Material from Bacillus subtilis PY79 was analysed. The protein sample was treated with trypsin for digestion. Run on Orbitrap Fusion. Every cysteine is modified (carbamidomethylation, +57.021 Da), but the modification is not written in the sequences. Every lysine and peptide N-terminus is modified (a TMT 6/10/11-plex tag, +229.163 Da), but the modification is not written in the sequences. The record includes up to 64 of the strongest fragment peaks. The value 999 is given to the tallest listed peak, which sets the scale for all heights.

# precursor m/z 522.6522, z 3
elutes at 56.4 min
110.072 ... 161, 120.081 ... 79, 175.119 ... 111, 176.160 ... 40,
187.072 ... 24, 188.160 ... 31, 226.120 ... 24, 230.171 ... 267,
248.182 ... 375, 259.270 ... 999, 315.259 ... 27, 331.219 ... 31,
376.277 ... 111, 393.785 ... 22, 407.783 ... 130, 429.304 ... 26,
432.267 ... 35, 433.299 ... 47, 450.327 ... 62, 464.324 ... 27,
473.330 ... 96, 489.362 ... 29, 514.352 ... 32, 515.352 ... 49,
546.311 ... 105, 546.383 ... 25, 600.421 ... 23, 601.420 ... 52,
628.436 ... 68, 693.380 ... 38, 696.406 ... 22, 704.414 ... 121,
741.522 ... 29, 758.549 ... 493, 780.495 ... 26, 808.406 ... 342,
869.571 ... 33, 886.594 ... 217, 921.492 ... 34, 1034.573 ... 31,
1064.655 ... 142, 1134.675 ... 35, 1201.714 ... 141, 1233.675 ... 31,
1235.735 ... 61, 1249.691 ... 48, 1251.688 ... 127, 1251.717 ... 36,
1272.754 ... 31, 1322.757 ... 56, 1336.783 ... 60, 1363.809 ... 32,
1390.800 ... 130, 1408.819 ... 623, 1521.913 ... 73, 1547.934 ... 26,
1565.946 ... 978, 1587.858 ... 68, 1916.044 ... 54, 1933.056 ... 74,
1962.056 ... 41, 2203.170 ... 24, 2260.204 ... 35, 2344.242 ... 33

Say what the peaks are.
120.081 is immonium F, 175.119 is y1, 230.171 is cleaved tag, 331.219 is b1, 432.267 is b2, 515.352 is y2-NH3, 546.311 is b3, 628.436 is y3-NH3, 693.380 is b4, 741.522 is y4-NH3, 758.549 is y4, 808.406 is b5, 921.492 is b6, 1034.573 is b7, 1235.735 is y8, 1565.946 is prec

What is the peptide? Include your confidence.
TTNFDILKR
Match confidence: 99%
Competing matches: none

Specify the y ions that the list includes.
y1, y4 and y8.